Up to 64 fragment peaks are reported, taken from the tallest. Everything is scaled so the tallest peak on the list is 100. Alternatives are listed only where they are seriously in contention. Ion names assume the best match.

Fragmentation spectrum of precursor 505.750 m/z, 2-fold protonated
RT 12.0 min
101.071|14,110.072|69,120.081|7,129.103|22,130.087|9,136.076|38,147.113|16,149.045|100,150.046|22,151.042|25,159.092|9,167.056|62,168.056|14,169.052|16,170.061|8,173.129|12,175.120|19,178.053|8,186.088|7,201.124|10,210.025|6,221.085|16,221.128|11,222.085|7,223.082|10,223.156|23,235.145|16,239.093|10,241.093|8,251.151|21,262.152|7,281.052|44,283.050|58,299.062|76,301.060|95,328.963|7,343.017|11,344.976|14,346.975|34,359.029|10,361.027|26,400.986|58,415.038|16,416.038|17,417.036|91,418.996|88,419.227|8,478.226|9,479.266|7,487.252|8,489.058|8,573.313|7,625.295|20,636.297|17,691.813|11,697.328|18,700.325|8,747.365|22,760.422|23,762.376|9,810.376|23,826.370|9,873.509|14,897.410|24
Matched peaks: y1 = 175.120 | y2 = 262.152 | y4 = 478.226 | y5 = 625.295 | y7 = 810.376 | y8 = 897.410 | b2 = 201.124 | a2 = 173.129 | immonium Q = 101.071 | immonium F = 120.081
Call: LSGQFSESR (high)
Modifications: none
Theoretical neutral mass: 1009.4829 Da
Matched intensity: 10%
Backbone bonds with an ion: 6 of 8
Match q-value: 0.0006
Organism: Homo sapiens
Observed mass: 1009.485 Da
Order not shown by the fragments: G3-Q4, S6-E7

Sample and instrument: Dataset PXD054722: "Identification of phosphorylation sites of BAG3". Sample organism: Homo sapiens. Conditions of this sample: strain: HEK293; material: cells; genotype: BAG3-FLAG + CaMKIIβ(D-S)-Myc overexpression; extract: anti-FLAG immunoprecipitate, BAG3 gel band, trypsin digest. Enzyme used for proteolysis: trypsin. Instrument and fragmentation method: Q Exactive, HCD.